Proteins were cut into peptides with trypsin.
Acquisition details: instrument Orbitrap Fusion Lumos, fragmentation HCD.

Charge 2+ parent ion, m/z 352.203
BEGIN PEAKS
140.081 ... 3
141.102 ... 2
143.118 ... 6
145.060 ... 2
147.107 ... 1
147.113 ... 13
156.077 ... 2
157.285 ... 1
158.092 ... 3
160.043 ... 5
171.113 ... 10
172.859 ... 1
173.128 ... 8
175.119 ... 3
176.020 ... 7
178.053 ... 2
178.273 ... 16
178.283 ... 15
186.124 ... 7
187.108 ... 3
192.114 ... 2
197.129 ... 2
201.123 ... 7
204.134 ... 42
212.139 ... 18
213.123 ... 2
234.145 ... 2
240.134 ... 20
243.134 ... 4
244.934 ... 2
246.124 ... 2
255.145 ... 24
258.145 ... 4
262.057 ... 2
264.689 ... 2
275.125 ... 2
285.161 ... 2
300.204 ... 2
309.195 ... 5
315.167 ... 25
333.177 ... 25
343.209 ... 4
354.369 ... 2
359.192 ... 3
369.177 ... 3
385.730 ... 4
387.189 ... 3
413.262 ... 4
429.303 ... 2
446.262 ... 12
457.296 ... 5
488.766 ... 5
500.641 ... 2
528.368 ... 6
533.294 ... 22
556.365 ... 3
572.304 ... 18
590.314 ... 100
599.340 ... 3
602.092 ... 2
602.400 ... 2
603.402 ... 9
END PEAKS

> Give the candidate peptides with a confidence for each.
IGSLEGK
Confidence: fairly high, 90%
Could also be: LGSIEGK [very low, 10%]
Mass alone cannot separate the I and L versions.

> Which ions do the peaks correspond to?
y1 +K 147.113 | y2 +G 204.134 | y3 +E 333.177 | y4 +L 446.262 | y5 +S 533.294 | y6 +G 590.314 | b2 +IG 171.113 | b3 +S 258.145 | y2-H2O 186.124 | y2-NH3 187.108 | y3-H2O 315.167 | y6-H2O 572.304 | b3-H2O 240.134 | a2 143.118 | internal GS 145.060 | internal SL-CO 173.128 | internal SL 201.123 | internal LE 243.134 | internal GSLE 387.189

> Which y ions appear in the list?
y1, y2, y3, y4, y5 and y6.

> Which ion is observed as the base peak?
Peak m/z 590.314 -> y6: the last 6 residues (GSLEGK), charge 1+.

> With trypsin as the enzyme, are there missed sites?
Zero.